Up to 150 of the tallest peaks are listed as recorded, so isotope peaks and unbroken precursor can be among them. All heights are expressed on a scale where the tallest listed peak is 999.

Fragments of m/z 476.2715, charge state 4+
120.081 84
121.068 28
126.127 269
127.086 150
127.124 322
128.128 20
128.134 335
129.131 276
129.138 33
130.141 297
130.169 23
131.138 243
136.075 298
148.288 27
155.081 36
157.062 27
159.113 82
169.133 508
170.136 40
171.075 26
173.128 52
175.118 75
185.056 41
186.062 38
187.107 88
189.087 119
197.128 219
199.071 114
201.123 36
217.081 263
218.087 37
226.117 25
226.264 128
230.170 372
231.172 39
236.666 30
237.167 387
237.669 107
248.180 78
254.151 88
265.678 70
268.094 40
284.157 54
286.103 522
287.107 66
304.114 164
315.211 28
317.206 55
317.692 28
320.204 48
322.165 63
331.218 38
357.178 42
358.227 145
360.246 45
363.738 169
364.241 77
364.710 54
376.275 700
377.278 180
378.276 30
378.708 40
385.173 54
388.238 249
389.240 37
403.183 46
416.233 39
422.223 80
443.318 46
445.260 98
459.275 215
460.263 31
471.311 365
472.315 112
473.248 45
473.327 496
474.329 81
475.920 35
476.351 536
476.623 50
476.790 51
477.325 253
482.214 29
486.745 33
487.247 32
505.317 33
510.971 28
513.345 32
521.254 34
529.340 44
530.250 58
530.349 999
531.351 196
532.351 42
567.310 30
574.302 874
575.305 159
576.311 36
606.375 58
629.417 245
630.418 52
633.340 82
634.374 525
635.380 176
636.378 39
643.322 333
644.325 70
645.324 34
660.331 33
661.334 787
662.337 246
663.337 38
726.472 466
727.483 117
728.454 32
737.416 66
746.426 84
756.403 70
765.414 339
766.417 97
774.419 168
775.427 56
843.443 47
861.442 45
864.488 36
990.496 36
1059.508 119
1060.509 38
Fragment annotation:
376.275	y1
473.327	y2
237.167	y2(2+)
530.349	y3
265.678	y3(2+)
629.417	y4
315.211	y4(2+)
726.472	y5
363.738	y5(2+)
388.238	b2
459.275	b3
574.302	b4
661.334	b5
774.419	b6
861.442	b7
990.496	b8
643.322	b5-H2O
756.403	b6-H2O
843.443	b7-H2O
1059.508	b9-H2O
360.246	a2
633.340	a5
746.426	a6
127.086	internal-GP-CO
155.081	internal-GP
159.113	internal-SV-CO
169.133	internal-VP-CO
173.128	internal-SI-CO
187.107	internal-SV
189.087	internal-SE-CO
197.128	internal-VP
199.071	internal-SE-H2O
201.123	internal-SI
217.081	internal-SE
254.151	internal-PVG
284.157	internal-SVP
286.103	internal-SES-H2O
304.114	internal-SES
403.183	internal-DSIS
230.170	intact tag
126.127	reporter
127.124	reporter
128.128	reporter
128.134	reporter
129.131	reporter
129.138	reporter
130.141	reporter
131.138	reporter
170.136	internal-VP-CO M+1
218.087	internal-SE M+1
231.172	intact tag M+1
237.669	y2(2+) M+1
287.107	internal-SES-H2O M+1
364.241	y5(2+) M+1
377.278	y1 M+1
389.240	b2 M+1
474.329	y2 M+1
531.351	y3 M+1
532.351	y3 M+2
575.305	b4 M+1
576.311	b4 M+2
630.418	y4 M+1
644.325	b5-H2O M+1
645.324	b5-H2O M+2
662.337	b5 M+1
663.337	b5 M+2
775.427	b6 M+1
1060.509	b9-H2O M+1
Top hit: (tmt)-SAADSISESVPVGPK(tmt), firm
Elemental formula: C77[13C]8H142N18[15N]2O28
Monoisotopic mass: 1901.0512 Da
Intensity explained: 72%
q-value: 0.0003
Source protein: Ubiquitin carboxyl-terminal hydrolase 5 (USP5, P45974)
Residues: 779-793
Measured neutral mass: 1901.057 Da
Order not fixed by the main ion series: S1-A2, S9-V10

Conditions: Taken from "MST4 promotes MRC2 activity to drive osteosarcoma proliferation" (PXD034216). Sample from Homo sapiens. Sample conditions: strain: SaOS-2; material: osteosarcoma cells; tmt mix: MST4 overexpression and empty vector control, three replicates each. Digestion was done with trypsin. Acquired on Orbitrap Fusion with HCD.